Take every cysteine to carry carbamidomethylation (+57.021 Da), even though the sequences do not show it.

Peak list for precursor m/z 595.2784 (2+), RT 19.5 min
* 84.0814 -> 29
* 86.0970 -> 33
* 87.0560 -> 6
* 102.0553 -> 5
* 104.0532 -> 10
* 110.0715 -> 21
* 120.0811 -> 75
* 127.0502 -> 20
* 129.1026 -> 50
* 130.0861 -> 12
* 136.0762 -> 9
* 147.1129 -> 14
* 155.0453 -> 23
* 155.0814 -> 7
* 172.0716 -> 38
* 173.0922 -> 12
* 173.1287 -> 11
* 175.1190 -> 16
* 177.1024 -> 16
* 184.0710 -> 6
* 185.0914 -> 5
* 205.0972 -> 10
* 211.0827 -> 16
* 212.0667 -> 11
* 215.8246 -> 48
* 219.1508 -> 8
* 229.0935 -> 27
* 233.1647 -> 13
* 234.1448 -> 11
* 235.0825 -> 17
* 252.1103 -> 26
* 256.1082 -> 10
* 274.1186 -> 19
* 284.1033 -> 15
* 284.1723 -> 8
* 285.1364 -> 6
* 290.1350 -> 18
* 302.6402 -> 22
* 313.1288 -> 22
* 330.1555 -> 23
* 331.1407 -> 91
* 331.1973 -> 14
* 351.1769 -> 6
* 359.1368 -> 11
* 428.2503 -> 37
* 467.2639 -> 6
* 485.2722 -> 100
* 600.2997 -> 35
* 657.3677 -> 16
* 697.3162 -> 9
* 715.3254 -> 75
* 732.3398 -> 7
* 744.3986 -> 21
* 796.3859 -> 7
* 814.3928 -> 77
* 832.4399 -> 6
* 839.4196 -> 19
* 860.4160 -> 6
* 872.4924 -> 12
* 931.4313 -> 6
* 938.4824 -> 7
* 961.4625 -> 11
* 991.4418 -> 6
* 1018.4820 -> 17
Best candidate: GNGFVDDGPPSK - very strong
Intensity explained: 56%; Bond coverage: 10 of 11; Neutral mass: 1188.542 Da; Order taken from the database: G1-N2
Marked peaks:
* 84.0814 -> 29 immonium K-NH3
* 86.0970 -> 33 ?
* 87.0560 -> 6 immonium N
* 102.0553 -> 5 ?
* 104.0532 -> 10 ?
* 110.0715 -> 21 ?
* 120.0811 -> 75 immonium F
* 127.0502 -> 20 ?
* 129.1026 -> 50 y1-H2O
* 130.0861 -> 12 y1-NH3
* 136.0762 -> 9 ?
* 147.1129 -> 14 y1
* 155.0453 -> 23 b2-NH3
* 155.0814 -> 7 internal GP
* 172.0716 -> 38 b2
* 173.0922 -> 12 ?
* 173.1287 -> 11 ?
* 175.1190 -> 16 ?
* 177.1024 -> 16 internal GF-CO
* 184.0710 -> 6 ?
* 185.0914 -> 5 internal PS
* 205.0972 -> 10 internal GF
* 211.0827 -> 16 b3-H2O
* 212.0667 -> 11 b3-NH3
* 215.8246 -> 48 ?
* 219.1508 -> 8 ?
* 229.0935 -> 27 b3
* 233.1647 -> 13 ?
* 234.1448 -> 11 y2
* 235.0825 -> 17 ?
* 252.1103 -> 26 ?
* 256.1082 -> 10 ?
* 274.1186 -> 19 ?
* 284.1033 -> 15 ?
* 284.1723 -> 8 ?
* 285.1364 -> 6 ?
* 290.1350 -> 18 ?
* 302.6402 -> 22 ?
* 313.1288 -> 22 ?
* 330.1555 -> 23 ?
* 331.1407 -> 91 ?
* 331.1973 -> 14 y3
* 351.1769 -> 6 ?
* 359.1368 -> 11 b4-NH3
* 428.2503 -> 37 y4
* 467.2639 -> 6 y5-H2O
* 485.2722 -> 100 y5
* 600.2997 -> 35 y6
* 657.3677 -> 16 ?
* 697.3162 -> 9 y7-H2O
* 715.3254 -> 75 y7
* 732.3398 -> 7 ?
* 744.3986 -> 21 ?
* 796.3859 -> 7 y8-H2O
* 814.3928 -> 77 y8
* 832.4399 -> 6 ?
* 839.4196 -> 19 ?
* 860.4160 -> 6 ?
* 872.4924 -> 12 ?
* 931.4313 -> 6 ?
* 938.4824 -> 7 ?
* 961.4625 -> 11 y9
* 991.4418 -> 6 ?
* 1018.4820 -> 17 y10

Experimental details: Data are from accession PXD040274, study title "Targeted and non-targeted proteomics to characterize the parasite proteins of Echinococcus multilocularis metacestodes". Taxonomy: Echinococcus multilocularis. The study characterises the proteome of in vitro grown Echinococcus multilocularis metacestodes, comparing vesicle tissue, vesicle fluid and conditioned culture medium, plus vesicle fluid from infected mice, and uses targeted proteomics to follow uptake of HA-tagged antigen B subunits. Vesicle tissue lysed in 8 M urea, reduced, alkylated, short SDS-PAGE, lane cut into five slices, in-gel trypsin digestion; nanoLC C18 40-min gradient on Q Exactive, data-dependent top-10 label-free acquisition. The sample: material: metacestode vesicle tissue; method: nanoLC C18, Q Exactive, data-dependent label-free. The digest was prepared with trypsin. These are HCD spectra.